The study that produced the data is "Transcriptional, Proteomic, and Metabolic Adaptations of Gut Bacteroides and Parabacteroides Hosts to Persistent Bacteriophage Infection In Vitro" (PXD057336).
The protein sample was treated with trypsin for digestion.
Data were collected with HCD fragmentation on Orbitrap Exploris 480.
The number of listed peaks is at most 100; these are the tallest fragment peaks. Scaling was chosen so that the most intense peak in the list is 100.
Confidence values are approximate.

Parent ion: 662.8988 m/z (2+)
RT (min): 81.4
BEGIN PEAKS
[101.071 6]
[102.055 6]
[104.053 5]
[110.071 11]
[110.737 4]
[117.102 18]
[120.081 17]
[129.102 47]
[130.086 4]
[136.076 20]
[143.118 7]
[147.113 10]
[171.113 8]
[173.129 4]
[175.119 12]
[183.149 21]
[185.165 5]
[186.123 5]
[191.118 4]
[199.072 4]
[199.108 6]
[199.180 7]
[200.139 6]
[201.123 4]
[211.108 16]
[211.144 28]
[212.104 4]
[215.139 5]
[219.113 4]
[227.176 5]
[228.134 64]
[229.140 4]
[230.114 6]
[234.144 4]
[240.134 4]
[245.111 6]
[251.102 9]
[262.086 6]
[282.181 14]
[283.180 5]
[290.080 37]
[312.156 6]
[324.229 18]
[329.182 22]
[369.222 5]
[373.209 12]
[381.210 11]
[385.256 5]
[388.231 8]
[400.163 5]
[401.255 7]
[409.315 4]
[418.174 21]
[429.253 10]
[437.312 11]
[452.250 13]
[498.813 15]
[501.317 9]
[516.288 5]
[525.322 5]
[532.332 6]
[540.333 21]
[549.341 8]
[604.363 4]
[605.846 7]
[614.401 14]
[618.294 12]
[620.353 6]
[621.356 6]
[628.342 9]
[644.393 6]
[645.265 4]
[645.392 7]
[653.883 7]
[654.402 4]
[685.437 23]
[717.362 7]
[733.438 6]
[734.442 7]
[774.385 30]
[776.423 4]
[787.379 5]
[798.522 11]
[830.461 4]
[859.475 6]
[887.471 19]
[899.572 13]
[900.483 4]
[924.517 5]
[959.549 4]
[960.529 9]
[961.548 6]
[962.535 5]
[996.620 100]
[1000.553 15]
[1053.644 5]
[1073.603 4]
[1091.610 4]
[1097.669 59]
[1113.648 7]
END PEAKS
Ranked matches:
1) VQTPTLALIVNR (very strong)
Modifications: none | Molecular formula: C59H105N17O17 | Calculated monoisotopic mass: 1323.7874 Da | Share of listed intensity explained: 37% | Stretches of unproven order: V1-Q2, V10-N11
Identified fragments: imm(Q) at 101.071, y(1) at 175.119, a(2) at 200.139, b(2)-NH3 at 211.108, b(2) at 228.134, b(3)-NH3 at 312.156, b(3) at 329.182, y(3) at 388.231, y(9)++ at 498.813, y(4) at 501.317, y(10)-H2O++ at 540.333, y(10)++ at 549.341, y(11)-H2O++ at 604.363, y(5) at 614.401, y(6) at 685.437, y(7) at 798.522, y(8) at 899.572, y(9) at 996.620, y(10) at 1097.669
Another precursor seems to contribute: IPILLGVGGNNTR [z=2] - b(2) at 211.144, b(3) at 324.229, b(4) at 437.312, y(6) at 618.294, y(7) at 717.362, y(8) at 774.385, y(9) at 887.471, y(10) at 1000.553